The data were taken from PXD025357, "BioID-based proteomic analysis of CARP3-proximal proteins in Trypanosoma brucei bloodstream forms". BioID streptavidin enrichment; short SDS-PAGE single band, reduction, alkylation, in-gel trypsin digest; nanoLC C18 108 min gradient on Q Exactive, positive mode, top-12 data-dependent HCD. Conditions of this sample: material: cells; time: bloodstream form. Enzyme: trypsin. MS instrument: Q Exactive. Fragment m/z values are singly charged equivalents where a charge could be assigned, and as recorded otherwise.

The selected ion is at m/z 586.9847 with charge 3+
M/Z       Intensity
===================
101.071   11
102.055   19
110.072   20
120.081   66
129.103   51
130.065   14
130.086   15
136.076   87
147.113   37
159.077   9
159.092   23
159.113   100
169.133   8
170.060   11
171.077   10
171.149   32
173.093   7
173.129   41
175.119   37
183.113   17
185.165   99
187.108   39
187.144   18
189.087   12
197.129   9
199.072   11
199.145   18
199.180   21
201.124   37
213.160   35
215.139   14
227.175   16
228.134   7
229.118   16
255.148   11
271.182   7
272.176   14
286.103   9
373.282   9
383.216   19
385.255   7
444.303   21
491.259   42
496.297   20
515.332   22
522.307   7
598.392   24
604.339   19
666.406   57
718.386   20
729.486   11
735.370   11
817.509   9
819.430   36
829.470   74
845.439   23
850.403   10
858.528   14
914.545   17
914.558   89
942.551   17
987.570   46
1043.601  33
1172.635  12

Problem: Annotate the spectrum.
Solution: {"175.119": "y(1)+", "383.216": "y(3)+", "496.297": "y(4)+", "666.406": "y(6)+", "829.470": "y(7)+", "942.551": "y(8)+", "1043.601": "y(9)+", "522.307": "y(9)++", "1172.635": "y(10)+", "213.160": "b(2)+", "185.165": "a(2)+", "102.055": "imm. E", "110.072": "imm. H", "136.076": "imm. Y"}

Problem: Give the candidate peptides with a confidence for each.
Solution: LVESSAETLYGLIHAR (0.99)

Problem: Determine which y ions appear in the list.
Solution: y1, y3, y4, y6, y7, y8, y9 and y10.